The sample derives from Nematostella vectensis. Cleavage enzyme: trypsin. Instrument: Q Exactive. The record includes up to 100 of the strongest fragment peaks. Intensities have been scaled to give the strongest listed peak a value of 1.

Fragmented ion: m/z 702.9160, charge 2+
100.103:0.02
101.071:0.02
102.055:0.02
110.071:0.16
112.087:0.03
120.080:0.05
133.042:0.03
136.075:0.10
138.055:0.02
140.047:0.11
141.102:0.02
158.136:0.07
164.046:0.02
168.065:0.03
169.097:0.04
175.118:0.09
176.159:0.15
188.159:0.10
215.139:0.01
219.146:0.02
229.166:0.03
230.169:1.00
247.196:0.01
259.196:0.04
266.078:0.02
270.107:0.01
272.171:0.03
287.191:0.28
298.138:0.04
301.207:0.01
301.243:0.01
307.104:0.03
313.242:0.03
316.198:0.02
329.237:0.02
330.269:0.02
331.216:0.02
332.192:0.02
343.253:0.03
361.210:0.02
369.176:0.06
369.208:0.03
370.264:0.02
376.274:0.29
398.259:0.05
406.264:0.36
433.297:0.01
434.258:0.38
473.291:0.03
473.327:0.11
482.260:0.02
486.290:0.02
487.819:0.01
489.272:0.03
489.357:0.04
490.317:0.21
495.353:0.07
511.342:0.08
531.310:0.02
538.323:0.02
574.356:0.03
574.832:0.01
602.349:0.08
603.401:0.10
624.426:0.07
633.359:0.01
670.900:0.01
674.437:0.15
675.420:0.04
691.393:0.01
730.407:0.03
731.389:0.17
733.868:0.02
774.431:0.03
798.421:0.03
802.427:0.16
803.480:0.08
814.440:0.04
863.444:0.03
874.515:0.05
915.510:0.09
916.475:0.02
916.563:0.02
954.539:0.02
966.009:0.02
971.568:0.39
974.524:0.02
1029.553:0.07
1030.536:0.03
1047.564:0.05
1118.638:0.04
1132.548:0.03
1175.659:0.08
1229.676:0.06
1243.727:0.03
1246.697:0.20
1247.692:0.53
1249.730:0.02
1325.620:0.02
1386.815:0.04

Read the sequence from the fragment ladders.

Precursor at m/z 702.9160 and 2+, hence neutral mass 1403.817 Da.

Start at 19.018 (water plus a proton) and follow the y series from the C-terminus:
y1 376.274: +357.256 = K(+229.16)
y2 490.317: +114.043 = N
y3 603.401: +113.084 = L/I
y4 674.437: +71.036 = A
y5 803.480: +129.043 = E
y6 874.515: +71.035 = A
y7 971.568: +97.053 = P
y8 1118.638: +147.070 = F
Remainder from the last y ion to MH+: 286.19 = G with the terminal +229.16

Take a proton (1.007) as the start and read the b series from the N-terminus:
b1 287.191: +286.184 = G with the terminal +229.16
b2 434.258: +147.067 = F
b3 531.310: +97.052 = P
b4 602.349: +71.039 = A
b5 731.389: +129.040 = E
b6 802.427: +71.038 = A
b7 915.510: +113.083 = L/I
b8 1029.553: +114.043 = N
Final b -> MH+ less water: 357.26 = K(+229.16)

matched_peptide = (tmt)-GFPAEAINK(tmt); calculated_mass = 1403.818 Da. The mass differences alone cannot distinguish L from I.

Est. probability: 0.99
Peak labels: imm(E) (102.055) | imm(F) (120.080) | int(PA-28) (141.102) | int(PA) (169.097) | whole tag (230.169) | a1 (259.196) | b1 (287.191) | int(PAE) (298.138) | int(PAEA) (369.176) | y1 (376.274) | a2 (406.264) | b2 (434.258) | y2-17 (473.291) | int(PAEAI) (482.260) | y7^2 (486.290) | y2 (490.317) | b3 (531.310) | a4 (574.356) | b4 (602.349) | y3 (603.401) | y4 (674.437) | b5 (731.389) | a6 (774.431) | b6 (802.427) | y5 (803.480) | y6 (874.515) | b7 (915.510) | y7-17 (954.539) | y7 (971.568) | b8 (1029.553) | y8 (1118.638)